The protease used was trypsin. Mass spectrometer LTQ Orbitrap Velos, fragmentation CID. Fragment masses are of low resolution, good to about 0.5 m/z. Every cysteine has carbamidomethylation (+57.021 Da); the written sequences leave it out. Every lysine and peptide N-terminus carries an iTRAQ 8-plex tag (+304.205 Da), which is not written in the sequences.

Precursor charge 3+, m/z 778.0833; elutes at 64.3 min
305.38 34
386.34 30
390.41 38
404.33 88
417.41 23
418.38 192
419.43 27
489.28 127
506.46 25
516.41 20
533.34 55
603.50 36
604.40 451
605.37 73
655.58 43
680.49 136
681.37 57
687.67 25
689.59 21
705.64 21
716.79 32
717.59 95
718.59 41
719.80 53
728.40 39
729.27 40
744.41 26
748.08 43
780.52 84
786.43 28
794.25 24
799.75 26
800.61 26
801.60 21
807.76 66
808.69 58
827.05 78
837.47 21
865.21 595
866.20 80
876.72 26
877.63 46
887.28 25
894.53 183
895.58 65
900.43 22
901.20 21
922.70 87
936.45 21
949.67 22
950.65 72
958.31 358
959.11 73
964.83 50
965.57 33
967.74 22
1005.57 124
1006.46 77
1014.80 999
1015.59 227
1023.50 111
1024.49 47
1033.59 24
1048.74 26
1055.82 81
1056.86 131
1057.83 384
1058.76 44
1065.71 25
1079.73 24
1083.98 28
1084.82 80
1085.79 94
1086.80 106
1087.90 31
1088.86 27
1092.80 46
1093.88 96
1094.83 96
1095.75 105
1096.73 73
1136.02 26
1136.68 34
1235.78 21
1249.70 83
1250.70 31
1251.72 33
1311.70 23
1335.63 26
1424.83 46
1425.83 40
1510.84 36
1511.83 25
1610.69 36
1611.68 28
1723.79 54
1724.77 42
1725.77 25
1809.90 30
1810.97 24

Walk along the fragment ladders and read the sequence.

Neutral precursor mass: 2331.228 Da, from m/z 778.0833 at charge 3+.

Stepping through the y ions from the C-terminus, beginning from water plus a proton (19.018):
y? 404.33: +385.31 = a gap, left open
y? 533.34: +129.01 = E
y? 680.49: +147.15 = F
y? 894.53: +214.04 = a gap that may be D + V, or L/I + T (this step gives no order)
y? 1023.50: +128.97 = E
Subtracting the last y ion from MH+: 1308.74 = a gap, left open

Start at 1.007 (a proton) and follow the b series from the N-terminus:
b1 418.38: +417.37 = L/I with the terminal +304.21
b2 489.28: +70.90 = A
b3 604.40: +115.12 = D
b4 717.59: +113.19 = L/I
b5 877.63: +160.04 = C(+57.02)

Joining the ladders at b 877.63 and y 1023.50: 432.11 = K(+304.21)

These singly charged ions give only part of the sequence: LADLCKE{214.04}FE{385.31}. Leu and Ile weigh the same, so both are written L.

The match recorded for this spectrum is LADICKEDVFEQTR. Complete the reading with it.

The gap of 214.04 is DV, calculated 214.095.
The gap of 385.31 is QTR, calculated 385.207.
The whole peptide comes to 2331.235 Da, against 2331.228 measured.

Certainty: confident
Identified fragments: 386.34: y3-H2O | 404.33: y3 | 418.38: b1 | 419.43: b1 M+1 | 489.28: b2 | 533.34: y4 | 604.40: b3 | 605.37: b3 M+1 | 680.49: y5 | 681.37: y5 M+1 | 717.59: b4 | 718.59: b4 M+1 | 728.40: y9 2+ | 827.05: b9 2+ | 865.21: y11 2+ | 877.63: b5 | 894.53: y7 | 895.58: y7 M+1 | 922.70: y12 2+ | 958.31: y13 2+ | 1005.57: y8-H2O | 1006.46: y8-H2O M+1 | 1023.50: y8 | 1024.49: y8 M+1 | 1079.73: b13 2+